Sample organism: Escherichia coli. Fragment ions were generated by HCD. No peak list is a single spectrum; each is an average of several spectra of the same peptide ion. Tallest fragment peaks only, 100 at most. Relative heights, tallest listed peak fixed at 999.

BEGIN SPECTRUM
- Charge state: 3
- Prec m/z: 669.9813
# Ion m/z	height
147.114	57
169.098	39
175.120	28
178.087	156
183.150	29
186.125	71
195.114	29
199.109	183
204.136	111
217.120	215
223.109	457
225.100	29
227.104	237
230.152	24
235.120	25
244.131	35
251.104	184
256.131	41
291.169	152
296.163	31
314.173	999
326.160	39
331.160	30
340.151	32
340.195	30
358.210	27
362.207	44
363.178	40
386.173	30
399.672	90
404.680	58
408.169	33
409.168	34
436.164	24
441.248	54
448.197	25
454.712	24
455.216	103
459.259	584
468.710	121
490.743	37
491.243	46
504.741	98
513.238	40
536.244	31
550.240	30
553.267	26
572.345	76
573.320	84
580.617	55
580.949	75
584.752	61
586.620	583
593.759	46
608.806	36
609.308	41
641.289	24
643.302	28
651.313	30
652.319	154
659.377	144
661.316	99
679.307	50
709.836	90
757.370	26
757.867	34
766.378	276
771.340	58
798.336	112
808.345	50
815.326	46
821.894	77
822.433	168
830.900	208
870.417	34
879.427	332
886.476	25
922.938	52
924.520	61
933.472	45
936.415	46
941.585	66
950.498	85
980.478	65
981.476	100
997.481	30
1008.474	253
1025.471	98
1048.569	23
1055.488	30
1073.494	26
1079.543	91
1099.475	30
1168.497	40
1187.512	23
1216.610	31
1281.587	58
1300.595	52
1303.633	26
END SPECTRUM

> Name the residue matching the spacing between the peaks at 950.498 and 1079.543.
Gap 129.045: glutamate (E), residue mass 129.043.

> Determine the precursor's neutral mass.
Taking the proton mass 1.00728 off the m/z and then multiplying by 3 gives 2006.922 Da.

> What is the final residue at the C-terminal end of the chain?
That is lysine (K).

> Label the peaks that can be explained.
147.114: y1 +K
204.136: y2 +G
291.169: y3 +S
362.207: y4 +A
459.259: y5 +P
572.345: y6 +L
659.377: y7 +S
950.498: y9 +QY
1079.543: y10 +E
1216.610: y11 +H
608.806: y11^2+
1303.633: y12 +S
652.319: y12^2+
709.836: y13^2+ +D
766.378: y14^2+ +L
830.900: y15^2+ +E
879.427: y16^2+ +P
586.620: y16^3+
922.938: y17^2+ +S
251.104: b2 +YS
593.759: b10^2+
186.125: y2-H2O
441.248: y5-H2O
933.472: y9-NH3
757.370: y14-H2O^2+
757.867: y14-NH3^2+
821.894: y15-H2O^2+
870.417: y16-H2O^2+
1168.497: b10-H2O
584.752: b10-H2O^2+
223.109: a2
169.098: internal PA
199.109: internal PE-CO
225.100: internal SH
227.104: internal PE
256.131: internal PAS
340.195: internal PEL
455.216: internal PELD
679.307: internal PELDSH
609.308: y11^2+ isotope

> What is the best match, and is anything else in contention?
YSPELDSHEQYSLPASGK
Estimated probability: 99%